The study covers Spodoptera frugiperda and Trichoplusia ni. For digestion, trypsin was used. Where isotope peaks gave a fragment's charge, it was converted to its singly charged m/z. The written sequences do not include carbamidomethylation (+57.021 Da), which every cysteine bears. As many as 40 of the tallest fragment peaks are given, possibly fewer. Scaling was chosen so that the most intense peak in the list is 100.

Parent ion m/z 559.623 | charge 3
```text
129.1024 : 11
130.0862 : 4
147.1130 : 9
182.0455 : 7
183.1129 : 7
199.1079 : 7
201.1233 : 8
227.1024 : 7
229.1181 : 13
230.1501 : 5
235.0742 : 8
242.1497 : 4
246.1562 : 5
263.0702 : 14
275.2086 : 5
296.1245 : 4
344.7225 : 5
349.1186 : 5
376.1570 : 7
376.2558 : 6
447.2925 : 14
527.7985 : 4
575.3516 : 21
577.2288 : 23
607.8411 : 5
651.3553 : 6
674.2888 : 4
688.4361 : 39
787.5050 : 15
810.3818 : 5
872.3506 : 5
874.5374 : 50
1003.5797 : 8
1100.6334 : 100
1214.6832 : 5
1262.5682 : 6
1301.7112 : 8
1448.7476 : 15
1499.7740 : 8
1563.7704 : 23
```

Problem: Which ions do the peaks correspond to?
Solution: 129.1024 y1-H2O; 130.0862 y1-NH3; 147.1130 y1; 199.1079 internal PE-CO; 201.1233 a2; 227.1024 internal PE; 229.1181 b2; 230.1501 internal TK; 235.0742 internal M[Oxidation]S; 242.1497 internal LQ; 263.0702 internal DM[Oxidation]; 275.2086 y2; 344.7225 y6(2+); 349.1186 internal M[Oxidation]SN; 376.1570 b3; 376.2558 y3; 447.2925 y4; 575.3516 y5; 577.2288 b5; 607.8411 y11(2+); 651.3553 y12(2+); 674.2888 b6; 688.4361 y6; 787.5050 y7; 872.3506 b8-H2O; 874.5374 y8; 1003.5797 y9; 1100.6334 y10; 1214.6832 y11; 1301.7112 y12; 1448.7476 y13; 1499.7740 y14-CH4SO; 1563.7704 y14

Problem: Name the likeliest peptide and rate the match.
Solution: {"LDM[Oxidation]SNPESVLQATKK": "confident, 99%"}

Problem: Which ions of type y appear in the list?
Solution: y1, y2, y3, y4, y5, y6, y7, y8, y9, y10, y11, y12, y13 and y14.

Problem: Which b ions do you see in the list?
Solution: b2, b3, b5 and b6.

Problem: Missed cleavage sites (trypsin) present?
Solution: Total missed: 1 (after K14).

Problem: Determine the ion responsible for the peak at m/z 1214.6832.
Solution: It is y11 at m/z 1214.6832: the last 11 residues (NPESVLQATKK), charge 1+.